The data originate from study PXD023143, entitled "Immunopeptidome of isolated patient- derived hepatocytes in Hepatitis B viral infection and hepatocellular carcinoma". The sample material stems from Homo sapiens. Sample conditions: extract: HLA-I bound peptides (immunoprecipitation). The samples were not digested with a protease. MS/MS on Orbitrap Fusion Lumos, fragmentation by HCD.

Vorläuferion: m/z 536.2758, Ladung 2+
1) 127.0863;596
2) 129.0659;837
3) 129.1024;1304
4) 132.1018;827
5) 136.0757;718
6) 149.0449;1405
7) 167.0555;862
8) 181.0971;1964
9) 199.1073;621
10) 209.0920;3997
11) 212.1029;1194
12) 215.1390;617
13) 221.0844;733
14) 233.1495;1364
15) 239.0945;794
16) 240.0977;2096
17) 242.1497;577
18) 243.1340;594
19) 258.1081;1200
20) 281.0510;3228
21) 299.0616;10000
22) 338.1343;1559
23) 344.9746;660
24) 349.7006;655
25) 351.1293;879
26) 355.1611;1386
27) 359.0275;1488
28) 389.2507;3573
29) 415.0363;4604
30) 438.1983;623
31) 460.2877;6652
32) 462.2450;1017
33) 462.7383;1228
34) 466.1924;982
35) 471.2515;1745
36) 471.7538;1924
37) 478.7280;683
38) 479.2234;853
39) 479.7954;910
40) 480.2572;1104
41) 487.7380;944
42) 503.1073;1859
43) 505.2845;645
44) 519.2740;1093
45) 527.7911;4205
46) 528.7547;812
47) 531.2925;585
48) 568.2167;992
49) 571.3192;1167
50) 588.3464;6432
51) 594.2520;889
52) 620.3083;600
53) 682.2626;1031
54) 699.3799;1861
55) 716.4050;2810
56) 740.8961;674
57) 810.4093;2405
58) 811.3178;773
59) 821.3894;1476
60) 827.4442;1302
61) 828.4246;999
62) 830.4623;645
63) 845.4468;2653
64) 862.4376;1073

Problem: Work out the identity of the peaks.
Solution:
mz,ion
132.1018,y1
233.1495,y2
389.2507,y3
460.2877,y4
588.3464,y5
716.4050,y6
845.4468,y7
471.7538,y8++
215.1390,y2-H2O
571.3192,y5-NH3
699.3799,y6-NH3
349.7006,y6-H2O++
827.4442,y7-H2O
828.4246,y7-NH3
209.0920,b2-H2O
338.1343,b3-H2O
466.1924,b4-H2O
594.2520,b5-H2O
821.3894,b7-H2O
199.1073,a2
355.1611,int. PEQ

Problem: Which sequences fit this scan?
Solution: EPEQQARTL (confident, 99%)

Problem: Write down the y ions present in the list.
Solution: y1, y2, y3, y4, y5, y6, y7 and y8.

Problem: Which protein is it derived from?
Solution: Ras and Rab interactor 3 (RIN3, Q8TB24), residues 886 to 894.

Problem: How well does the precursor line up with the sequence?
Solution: The error is +1.3 ppm, given a calculated m/z of 536.2751.

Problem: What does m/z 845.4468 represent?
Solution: m/z 845.4468 is y7: the last 7 residues (EQQARTL), charge 1+.